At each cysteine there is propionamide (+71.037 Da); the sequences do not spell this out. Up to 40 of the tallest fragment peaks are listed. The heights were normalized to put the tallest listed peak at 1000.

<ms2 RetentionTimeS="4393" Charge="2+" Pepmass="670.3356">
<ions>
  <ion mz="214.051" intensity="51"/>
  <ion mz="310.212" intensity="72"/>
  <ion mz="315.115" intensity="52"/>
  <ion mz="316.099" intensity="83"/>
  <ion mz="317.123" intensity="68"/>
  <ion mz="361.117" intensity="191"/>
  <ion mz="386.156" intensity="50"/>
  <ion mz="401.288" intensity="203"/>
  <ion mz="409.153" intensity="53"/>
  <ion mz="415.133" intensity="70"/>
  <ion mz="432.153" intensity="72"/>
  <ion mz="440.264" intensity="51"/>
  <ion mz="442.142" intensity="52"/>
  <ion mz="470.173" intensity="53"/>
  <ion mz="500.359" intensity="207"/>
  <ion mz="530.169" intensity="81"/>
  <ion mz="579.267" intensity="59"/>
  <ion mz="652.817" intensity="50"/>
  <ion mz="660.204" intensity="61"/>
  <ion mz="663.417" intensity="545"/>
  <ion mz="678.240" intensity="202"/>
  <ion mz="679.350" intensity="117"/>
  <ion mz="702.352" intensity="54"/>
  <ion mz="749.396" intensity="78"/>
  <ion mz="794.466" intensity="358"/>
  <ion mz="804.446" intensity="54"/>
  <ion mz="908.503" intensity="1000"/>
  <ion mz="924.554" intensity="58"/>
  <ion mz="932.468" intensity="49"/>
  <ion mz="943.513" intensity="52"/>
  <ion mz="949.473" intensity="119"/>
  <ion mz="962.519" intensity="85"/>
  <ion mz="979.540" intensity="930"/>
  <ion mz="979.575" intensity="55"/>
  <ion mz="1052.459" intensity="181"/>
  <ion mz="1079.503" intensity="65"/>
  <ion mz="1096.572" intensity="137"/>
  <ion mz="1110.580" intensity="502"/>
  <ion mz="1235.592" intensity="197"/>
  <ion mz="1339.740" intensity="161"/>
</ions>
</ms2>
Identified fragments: 401.288 (y3), 500.359 (y4), 663.417 (y5), 794.466 (y6), 908.503 (y7), 979.540 (y8), 1110.580 (y9), 361.117 (b3), 432.153 (b4), 1052.459 (b9), 962.519 (y8-NH3), 415.133 (b4-NH3), 660.204 (b6-NH3), 409.153 (int. NMY)
Peptide call: NDMANMYVLLR
Probability correct: 0.99
Modifications: none
Error: +10.6 ppm
Matched intensity: 68%
Bonds covered: 8 of 10
From protein: Cullin-2 (CUL2, Q13617)
Residues: 292-302
Organism: Homo sapiens
Order not shown by the fragments: N1-D2, L10-R11

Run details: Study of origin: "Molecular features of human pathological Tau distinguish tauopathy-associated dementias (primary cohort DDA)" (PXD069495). organism=Homo sapiens. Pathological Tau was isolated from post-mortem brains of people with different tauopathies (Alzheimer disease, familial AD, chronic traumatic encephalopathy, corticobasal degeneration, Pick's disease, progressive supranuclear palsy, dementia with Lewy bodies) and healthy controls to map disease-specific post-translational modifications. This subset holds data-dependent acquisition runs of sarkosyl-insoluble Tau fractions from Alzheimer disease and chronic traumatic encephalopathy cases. The peptides result from digestion with trypsin. For these measurements the instrument was timsTOF Pro.